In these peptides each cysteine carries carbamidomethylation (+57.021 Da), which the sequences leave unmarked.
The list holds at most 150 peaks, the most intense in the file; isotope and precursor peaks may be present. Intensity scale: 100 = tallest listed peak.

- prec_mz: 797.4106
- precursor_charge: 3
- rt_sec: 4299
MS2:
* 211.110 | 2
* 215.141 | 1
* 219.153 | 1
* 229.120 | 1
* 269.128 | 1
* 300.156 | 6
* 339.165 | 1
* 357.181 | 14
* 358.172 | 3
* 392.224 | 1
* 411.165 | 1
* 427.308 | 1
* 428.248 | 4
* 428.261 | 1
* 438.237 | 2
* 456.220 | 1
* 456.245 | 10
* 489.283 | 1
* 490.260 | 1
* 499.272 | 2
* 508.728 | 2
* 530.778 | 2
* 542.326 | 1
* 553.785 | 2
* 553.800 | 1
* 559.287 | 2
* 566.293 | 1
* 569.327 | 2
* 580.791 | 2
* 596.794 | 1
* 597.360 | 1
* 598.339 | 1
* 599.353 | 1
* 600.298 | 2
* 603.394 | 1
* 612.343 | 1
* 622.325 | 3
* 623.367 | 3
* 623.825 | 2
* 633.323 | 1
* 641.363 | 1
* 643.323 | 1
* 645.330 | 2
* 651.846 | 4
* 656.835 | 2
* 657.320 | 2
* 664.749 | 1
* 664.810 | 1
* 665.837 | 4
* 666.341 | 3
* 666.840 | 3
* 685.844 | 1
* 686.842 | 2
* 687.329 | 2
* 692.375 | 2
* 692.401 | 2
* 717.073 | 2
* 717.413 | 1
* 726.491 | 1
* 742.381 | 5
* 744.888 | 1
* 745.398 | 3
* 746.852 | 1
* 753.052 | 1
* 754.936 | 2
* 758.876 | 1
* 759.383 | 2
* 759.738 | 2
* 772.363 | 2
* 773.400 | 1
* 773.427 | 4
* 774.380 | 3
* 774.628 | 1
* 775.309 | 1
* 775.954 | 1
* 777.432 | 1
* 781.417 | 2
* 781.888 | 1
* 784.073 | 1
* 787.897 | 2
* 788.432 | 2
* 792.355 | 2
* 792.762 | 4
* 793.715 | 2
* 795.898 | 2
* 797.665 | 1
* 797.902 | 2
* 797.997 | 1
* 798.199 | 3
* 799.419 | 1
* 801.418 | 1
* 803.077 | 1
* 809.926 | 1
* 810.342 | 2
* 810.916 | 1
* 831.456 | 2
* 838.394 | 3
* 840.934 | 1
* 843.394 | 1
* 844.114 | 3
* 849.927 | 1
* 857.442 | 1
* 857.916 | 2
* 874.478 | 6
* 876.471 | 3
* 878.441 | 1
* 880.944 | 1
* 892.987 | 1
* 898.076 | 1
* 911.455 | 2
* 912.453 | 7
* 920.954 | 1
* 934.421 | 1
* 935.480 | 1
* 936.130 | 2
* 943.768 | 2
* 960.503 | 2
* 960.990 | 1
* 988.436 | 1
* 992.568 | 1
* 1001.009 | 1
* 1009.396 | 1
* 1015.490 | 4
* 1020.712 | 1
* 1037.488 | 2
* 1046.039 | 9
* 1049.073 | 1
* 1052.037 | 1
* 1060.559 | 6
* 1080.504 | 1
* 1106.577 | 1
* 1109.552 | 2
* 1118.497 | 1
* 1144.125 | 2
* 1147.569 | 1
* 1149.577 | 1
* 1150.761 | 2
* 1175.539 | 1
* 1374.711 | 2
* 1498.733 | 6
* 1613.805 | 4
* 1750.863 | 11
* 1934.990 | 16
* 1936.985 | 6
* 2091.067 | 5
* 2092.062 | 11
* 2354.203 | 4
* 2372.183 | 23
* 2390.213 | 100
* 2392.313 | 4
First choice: (+27.99)-SLAGVIAHEISHSWTGNLVTNR, 0.85
Molecular formula: C104H164N32O33
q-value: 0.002
Precursor neutral mass: 2389.210 Da
Order taken from the database: S1-L2, E9-S11, G16-L18, T20-R22
Peak identities: 211.110 is b(2)-18, 229.120 is b(2), 300.156 is b(3), 339.165 is b(4)-18, 357.181 is b(4), 428.248 is a(5), 438.237 is b(5)-18, 456.245 is b(5), 489.283 is y(4), 530.778 is y(9)^2+, 553.785 is b(11)^2+, 569.327 is b(6), 622.325 is b(12)^2+, 656.835 is b(13)-18^2+, 665.837 is b(13)^2+, 666.341 is b(13)^2+ 13C, 666.840 is b(13)^2+ 13C2, 758.876 is b(14)^2+, 759.383 is b(14)^2+ 13C, 773.427 is y(7), 777.432 is b(8), 857.442 is y(8)-17, 874.478 is y(8), 911.455 is y(16)^2+, 1001.009 is b(19)^2+, 1046.039 is y(19)^2+, 1060.559 is y(9), 1106.577 is b(11), 1147.569 is y(10), 1498.733 is b(14)-18, 1613.805 is y(14), 1750.863 is y(15), 1934.990 is y(17), 2091.067 is y(19), 2092.062 is y(19) 13C, 2390.213 is precursor

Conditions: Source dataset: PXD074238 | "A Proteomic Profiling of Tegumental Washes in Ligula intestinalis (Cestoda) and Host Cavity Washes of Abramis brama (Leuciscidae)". Recorded for this sample: extract: PBS wash with protease inhibitors. Proteolytic enzyme: trypsin. The instrument was timsTOF Pro.